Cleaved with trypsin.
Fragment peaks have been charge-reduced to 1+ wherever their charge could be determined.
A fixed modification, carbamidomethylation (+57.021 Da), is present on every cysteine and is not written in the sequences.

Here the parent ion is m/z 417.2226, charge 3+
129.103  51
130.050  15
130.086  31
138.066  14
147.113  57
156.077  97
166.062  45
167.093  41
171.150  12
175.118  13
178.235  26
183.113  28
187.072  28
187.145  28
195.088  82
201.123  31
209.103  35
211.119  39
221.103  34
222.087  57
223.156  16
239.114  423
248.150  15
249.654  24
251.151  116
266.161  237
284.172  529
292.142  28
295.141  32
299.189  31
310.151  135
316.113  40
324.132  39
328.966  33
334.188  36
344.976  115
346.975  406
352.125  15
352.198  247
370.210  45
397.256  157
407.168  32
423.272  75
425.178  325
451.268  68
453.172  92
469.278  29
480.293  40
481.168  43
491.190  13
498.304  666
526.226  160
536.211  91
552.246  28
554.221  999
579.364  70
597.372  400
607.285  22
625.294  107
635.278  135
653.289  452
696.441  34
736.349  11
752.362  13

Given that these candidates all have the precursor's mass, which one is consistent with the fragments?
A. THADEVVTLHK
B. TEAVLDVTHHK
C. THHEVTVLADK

Candidate A: THADEVVTLHK. b and y ions that find a matching peak: 14 for A, 3 for B and 3 for C.

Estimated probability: 99%
Ions assigned: y1-H2O 129.103 | y1-NH3 130.086 | y1 147.113 | internal VT-H2O 183.113 | internal AD 187.072 | internal VT 201.123 | internal HA 209.103 | a2 211.119 | b2-H2O 221.103 | internal LH-CO 223.156 | b2 239.114 | y4++ 249.654 | internal LH 251.151 | y2-H2O 266.161 | y2 284.172 | b3-H2O 292.142 | y5++ 299.189 | b3 310.151 | internal ADE 316.113 | internal HAD 324.132 | internal TLH-H2O 334.188 | internal TLH 352.198 | y3 397.256 | b4-H2O 407.168 | b4 425.178 | internal VTLH 451.268 | internal HADE 453.172 | y4-H2O 480.293 | y4 498.304 | a5 526.226 | b5-H2O 536.211 | b5 554.221 | y5-H2O 579.364 | y5 597.372 | a6 625.294 | b6-H2O 635.278 | b6 653.289 | y6 696.441 | b7 752.362